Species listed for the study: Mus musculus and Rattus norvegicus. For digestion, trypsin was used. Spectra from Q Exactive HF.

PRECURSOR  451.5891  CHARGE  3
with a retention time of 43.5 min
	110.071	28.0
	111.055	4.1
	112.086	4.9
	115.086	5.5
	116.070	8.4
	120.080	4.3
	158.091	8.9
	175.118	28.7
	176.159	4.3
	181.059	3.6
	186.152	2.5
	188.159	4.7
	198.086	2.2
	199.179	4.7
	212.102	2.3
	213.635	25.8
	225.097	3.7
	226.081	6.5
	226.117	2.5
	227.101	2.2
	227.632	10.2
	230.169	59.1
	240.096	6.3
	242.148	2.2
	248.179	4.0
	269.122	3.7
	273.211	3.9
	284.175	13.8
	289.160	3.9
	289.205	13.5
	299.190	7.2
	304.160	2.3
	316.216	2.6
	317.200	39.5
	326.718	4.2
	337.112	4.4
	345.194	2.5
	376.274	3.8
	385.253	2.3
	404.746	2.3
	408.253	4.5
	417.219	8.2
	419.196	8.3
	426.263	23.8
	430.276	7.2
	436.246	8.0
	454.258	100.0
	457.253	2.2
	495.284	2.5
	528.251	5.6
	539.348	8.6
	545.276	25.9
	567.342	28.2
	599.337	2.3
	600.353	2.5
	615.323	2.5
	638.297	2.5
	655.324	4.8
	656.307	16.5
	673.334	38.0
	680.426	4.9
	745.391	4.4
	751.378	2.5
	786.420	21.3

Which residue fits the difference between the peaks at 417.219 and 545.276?
Observed difference: 128.057. Matching residue: glutamine (Q). Residue mass: 128.059.

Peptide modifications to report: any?
Yes, it carries a TMT 6/10/11-plex tag on the N-terminus.

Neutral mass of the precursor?
Evaluating 3 × (m/z − 1.00728) gives 1351.745 Da.

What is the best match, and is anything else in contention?
(+229.16)-SHLLQQNQR 99%

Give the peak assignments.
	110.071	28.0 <immonium H>
	111.055	4.1 <unassigned>
	112.086	4.9 <immonium R-NH3>
	115.086	5.5 <unassigned>
	116.070	8.4 <unassigned>
	120.080	4.3 <unassigned>
	158.091	8.9 <y1-NH3>
	175.118	28.7 <y1>
	176.159	4.3 <unassigned>
	181.059	3.6 <unassigned>
	186.152	2.5 <unassigned>
	188.159	4.7 <unassigned>
	198.086	2.2 <unassigned>
	199.179	4.7 <unassigned>
	212.102	2.3 <unassigned>
	213.635	25.8 <unassigned>
	225.097	3.7 <unassigned>
	226.081	6.5 <unassigned>
	226.117	2.5 <unassigned>
	227.101	2.2 <unassigned>
	227.632	10.2 <b2²⁺>
	230.169	59.1 <intact tag>
	240.096	6.3 <unassigned>
	242.148	2.2 <internal LQ>
	248.179	4.0 <unassigned>
	269.122	3.7 <unassigned>
	273.211	3.9 <unassigned>
	284.175	13.8 <b3²⁺>
	289.160	3.9 <unassigned>
	289.205	13.5 <a1>
	299.190	7.2 <unassigned>
	304.160	2.3 <unassigned>
	316.216	2.6 <unassigned>
	317.200	39.5 <b1>
	326.718	4.2 <unassigned>
	337.112	4.4 <unassigned>
	345.194	2.5 <unassigned>
	376.274	3.8 <unassigned>
	385.253	2.3 <unassigned>
	404.746	2.3 <b5²⁺>
	408.253	4.5 <unassigned>
	417.219	8.2 <y3>
	419.196	8.3 <unassigned>
	426.263	23.8 <a2>
	430.276	7.2 <unassigned>
	436.246	8.0 <b2-H2O>
	454.258	100.0 <b2>
	457.253	2.2 <unassigned>
	495.284	2.5 <unassigned>
	528.251	5.6 <y4-NH3>
	539.348	8.6 <a3>
	545.276	25.9 <y4>
	567.342	28.2 <b3>
	599.337	2.3 <unassigned>
	600.353	2.5 <unassigned>
	615.323	2.5 <unassigned>
	638.297	2.5 <unassigned>
	655.324	4.8 <unassigned>
	656.307	16.5 <y5-NH3>
	673.334	38.0 <y5>
	680.426	4.9 <b4>
	745.391	4.4 <unassigned>
	751.378	2.5 <unassigned>
	786.420	21.3 <y6>